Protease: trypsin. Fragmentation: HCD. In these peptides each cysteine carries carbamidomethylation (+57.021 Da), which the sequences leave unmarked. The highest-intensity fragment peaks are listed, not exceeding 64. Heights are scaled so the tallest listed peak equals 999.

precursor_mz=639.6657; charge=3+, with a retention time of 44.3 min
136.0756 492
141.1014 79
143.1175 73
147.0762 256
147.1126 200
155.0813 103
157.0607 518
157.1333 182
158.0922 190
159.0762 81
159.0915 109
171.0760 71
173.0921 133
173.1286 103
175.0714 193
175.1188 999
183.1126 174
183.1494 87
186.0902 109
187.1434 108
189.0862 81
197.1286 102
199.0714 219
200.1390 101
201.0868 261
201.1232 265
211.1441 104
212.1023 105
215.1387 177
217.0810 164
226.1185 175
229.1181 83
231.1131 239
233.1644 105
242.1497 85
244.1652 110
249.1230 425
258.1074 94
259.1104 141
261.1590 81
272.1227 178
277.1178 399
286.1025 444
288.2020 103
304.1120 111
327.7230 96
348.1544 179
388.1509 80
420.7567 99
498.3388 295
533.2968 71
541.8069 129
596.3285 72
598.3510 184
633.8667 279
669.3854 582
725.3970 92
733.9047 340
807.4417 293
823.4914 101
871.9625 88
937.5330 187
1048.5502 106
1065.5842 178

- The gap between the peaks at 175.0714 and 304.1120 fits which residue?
  The residue mass of glutamate (E) is 129.0426, which matches the gap of 129.0406.

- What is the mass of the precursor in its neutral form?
  1915.975 Da, where the mass equals 3 times (m/z − 1.00728).

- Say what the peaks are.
  y1: 175.1188
y12++: 669.3854
b2-H2O: 157.0607
b3-H2O: 286.1025
internal EF-CO: 249.1230
internal EF: 277.1178
y13++: 733.9047
y4: 498.3388
y14++: 807.4417
y11++: 633.8667
internal EA: 201.0868
a2: 147.0762
internal SE-H2O: 199.0714
b2: 175.0714
y1-NH3: 158.0922
y10++: 598.3510
internal FEA: 348.1544
y9-NH3: 1065.5842
internal EAA: 272.1227
internal SE: 217.0810
internal EA-CO: 173.0921
y9++: 541.8069
b3: 304.1120
internal PL: 211.1441
y2: 288.2020
y7++: 420.7567
y5++: 327.7230
y13-NH3++: 725.3970
y15++: 871.9625
internal PL-CO: 183.1494
internal IQ: 242.1497
internal SE-CO: 189.0862
y9-NH3++: 533.2968

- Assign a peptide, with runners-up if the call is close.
    SSEFEAAIQNGERPLLR (confidence 99%)